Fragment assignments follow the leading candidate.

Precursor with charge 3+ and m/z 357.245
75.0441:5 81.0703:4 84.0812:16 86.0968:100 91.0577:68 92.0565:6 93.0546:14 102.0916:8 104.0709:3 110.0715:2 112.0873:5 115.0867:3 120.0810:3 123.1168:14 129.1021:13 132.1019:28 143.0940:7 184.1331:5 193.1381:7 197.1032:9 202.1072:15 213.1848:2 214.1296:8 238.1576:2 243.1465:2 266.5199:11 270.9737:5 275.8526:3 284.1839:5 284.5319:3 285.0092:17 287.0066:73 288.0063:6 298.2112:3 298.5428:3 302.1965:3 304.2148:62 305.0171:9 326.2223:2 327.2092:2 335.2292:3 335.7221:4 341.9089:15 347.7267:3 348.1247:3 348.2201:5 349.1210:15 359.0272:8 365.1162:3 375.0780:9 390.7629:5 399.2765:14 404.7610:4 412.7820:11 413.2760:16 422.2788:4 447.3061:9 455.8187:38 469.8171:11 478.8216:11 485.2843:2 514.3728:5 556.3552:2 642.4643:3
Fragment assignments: 132.1019 = y1 +L | 514.3728 = y4 +RLL | 642.4643 = y5 +K | 214.1296 = b2 +GR | 327.2092 = b3 +I | 556.3552 = b5 +TK | 413.2760 = b7²⁺ +RL | 469.8171 = b8²⁺ +L | 197.1032 = b2-NH3 | 347.7267 = b6-H2O²⁺ | 348.2201 = b6-NH3²⁺ | 404.7610 = b7-NH3²⁺ | 84.0812 = immonium K-NH3 | 86.0968 = immonium L/I | 112.0873 = immonium R-NH3
Proposed sequence: GRITKRLLL [firm]
Modified residues: none | Monoisotopic mass: 1068.7131 Da | Intensity explained: 28% | Bonds covered: 6 of 8 | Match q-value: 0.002 | Taxon: Homo sapiens | Neutral mass: 1068.713 Da | Order not shown by the fragments: G1-R2, R6-L7

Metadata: Biological source: Homo sapiens. Experimental condition: material: kidney tumour tissue; clinical group: renal cell carcinoma; extract: HLA class I immunopeptides (W6/32 immunoprecipitation); fraction: 3. Protease treatment was omitted before the peptides were measured. Instrument used: Q Exactive HF.